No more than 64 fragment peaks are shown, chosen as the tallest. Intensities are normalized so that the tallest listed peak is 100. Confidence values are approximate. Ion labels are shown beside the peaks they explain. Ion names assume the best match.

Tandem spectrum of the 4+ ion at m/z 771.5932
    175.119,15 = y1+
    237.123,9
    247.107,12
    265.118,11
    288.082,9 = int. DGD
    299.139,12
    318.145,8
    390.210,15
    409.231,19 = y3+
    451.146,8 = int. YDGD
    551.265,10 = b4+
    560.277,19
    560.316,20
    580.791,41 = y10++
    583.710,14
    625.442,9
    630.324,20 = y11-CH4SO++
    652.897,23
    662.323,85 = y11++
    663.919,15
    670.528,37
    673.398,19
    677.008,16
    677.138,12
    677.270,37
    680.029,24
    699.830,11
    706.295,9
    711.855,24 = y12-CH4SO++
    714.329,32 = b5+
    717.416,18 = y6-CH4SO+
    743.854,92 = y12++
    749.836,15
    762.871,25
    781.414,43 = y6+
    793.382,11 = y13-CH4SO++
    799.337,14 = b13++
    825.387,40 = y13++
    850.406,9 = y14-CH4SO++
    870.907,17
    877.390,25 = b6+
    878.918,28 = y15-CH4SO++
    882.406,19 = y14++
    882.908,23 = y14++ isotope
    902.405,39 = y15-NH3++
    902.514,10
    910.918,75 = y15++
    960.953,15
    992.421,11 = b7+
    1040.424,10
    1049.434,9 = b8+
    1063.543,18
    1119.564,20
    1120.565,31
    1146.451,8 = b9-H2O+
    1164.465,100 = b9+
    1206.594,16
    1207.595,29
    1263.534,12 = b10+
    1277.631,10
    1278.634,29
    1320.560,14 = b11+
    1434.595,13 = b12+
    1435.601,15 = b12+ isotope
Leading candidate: KVC(+57.02)YYYDGDVGNYYYGQGHPM(+15.99)KPHR, 99%
Elemental formula: C139H191N37O40S2; Calculated monoisotopic mass: 3082.3490 Da; Error: -1.7 ppm; Cleavages seen: 15 of 24; From protein: Histone deacetylase 1 (HDAC1, Q13547); Residues: 10-34; Organism: Homo sapiens; Residues whose order the peaks leave open: K1-Y4, G16-H19, P20-K22, P23-H24

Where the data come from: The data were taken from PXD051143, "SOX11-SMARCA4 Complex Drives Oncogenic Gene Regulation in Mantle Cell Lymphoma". The material is from Homo sapiens. The sample: strain: JVM2; material: nuclear protein extract; genotype: BioID2-SOX11 fusion; treatment: doxycycline 0.1 ug/mL and biotin 50 uM; time: 24 h; extract: streptavidin pull-down of biotinylated proteins. Proteins were digested with trypsin. The measurements used Orbitrap Fusion Lumos as the mass spectrometer and HCD for fragmentation.